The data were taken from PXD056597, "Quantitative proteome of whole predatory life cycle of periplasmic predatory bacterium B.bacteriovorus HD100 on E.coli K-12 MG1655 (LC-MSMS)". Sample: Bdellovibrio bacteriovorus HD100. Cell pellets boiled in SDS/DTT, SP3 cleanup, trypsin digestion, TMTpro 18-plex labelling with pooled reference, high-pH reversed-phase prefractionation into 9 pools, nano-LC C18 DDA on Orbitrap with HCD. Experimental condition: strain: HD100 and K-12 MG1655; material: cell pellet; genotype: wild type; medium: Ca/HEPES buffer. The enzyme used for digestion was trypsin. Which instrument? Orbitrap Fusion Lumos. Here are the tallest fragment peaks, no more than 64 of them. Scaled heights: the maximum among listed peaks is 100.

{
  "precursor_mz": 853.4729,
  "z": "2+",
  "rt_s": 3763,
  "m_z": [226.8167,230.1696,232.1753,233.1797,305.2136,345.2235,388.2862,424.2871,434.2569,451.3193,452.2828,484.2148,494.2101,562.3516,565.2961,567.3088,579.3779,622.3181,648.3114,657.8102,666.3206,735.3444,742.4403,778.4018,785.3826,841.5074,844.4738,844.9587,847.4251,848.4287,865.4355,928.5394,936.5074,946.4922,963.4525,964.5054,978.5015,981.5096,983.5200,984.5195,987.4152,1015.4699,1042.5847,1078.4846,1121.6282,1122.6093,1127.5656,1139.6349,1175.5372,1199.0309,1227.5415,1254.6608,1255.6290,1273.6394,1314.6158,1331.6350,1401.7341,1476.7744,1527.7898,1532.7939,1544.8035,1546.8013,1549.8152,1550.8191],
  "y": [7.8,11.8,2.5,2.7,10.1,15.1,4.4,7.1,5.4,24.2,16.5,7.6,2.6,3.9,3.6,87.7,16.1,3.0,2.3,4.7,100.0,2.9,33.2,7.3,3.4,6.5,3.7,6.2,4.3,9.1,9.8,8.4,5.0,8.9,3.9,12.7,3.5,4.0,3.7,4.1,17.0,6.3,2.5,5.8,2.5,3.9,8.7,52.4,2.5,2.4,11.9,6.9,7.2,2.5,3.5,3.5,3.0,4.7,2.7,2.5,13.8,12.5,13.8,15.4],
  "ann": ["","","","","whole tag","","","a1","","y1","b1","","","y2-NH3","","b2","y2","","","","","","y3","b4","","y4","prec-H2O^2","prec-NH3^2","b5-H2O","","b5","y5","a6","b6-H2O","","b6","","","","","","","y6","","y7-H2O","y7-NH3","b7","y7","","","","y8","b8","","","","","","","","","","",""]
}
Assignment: (tmtpro)-FDPNSVYQK(tmtpro) (99%)
Modifications: a TMTpro tag on the N-terminus and a TMTpro tag on K9
Chemical formula: C66[13C]14H122N14[15N]4O22
Mass error: -1.2 ppm
Backbone bonds with an ion: 8 of 8
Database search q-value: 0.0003
Species: Bdellovibrio bacteriovorus
Precursor neutral mass: 1704.931 Da
Order taken from the database: none
Likely also present: (tmtpro)-EMGYTEPDPRDDLSGMDVAR (3+), giving y3 345.22, b2 565.30, b3 622.32, y6 648.31, y7 735.34, b4 785.38, y8 848.43, y9 963.45, b6 1015.47, y10 1078.48, b8 1227.54, y12 1331.64